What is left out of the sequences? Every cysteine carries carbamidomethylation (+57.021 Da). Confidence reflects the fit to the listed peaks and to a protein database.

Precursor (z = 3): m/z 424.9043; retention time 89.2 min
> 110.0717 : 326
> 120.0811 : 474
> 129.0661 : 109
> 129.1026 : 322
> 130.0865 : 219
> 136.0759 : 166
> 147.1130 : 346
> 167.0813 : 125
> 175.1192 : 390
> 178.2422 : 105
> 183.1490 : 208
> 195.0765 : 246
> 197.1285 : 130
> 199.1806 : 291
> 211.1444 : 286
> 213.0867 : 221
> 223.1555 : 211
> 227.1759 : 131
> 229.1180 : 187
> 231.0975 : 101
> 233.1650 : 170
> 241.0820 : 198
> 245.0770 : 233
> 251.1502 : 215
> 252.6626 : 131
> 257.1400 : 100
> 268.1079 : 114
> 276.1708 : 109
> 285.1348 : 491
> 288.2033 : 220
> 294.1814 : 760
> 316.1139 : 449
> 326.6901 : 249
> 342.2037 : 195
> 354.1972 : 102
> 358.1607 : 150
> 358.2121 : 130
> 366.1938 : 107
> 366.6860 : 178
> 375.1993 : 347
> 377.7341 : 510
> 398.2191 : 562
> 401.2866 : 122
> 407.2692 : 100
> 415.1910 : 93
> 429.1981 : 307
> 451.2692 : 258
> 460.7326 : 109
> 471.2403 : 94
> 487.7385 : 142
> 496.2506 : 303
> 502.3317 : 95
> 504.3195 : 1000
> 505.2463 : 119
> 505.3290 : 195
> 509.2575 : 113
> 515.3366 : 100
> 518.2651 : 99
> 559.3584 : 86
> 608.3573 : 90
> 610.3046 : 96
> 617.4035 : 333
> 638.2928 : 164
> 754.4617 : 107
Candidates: {"EELFHIPIFK": "65%", "EELFHIPLFK": "35%"}
Leucine and isoleucine cannot be told apart here.
Observed mass: 1271.691 Da
Annotation (top candidate): imm. H = 110.0717, imm. F = 120.0811, y1-18 = 129.1026, y1-17 = 130.0865, y1 = 147.1130, a2 = 231.0975, b2-18 = 241.0820, y4^2 = 252.6626, y2-18 = 276.1708, y2 = 294.1814, PIF internal = 358.2121, y6^2 = 377.7341, LFH internal = 398.2191, y3 = 407.2692, y7^2 = 451.2692, y4 = 504.3195, y5 = 617.4035, b5-18 = 638.2928, y6 = 754.4617

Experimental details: The sample under study is from Moorella thermoacetica ATCC 39073. Recorded for this sample: strain: ATCC 39073. enzyme=trypsin. Instrument: Orbitrap Fusion Lumos, HCD.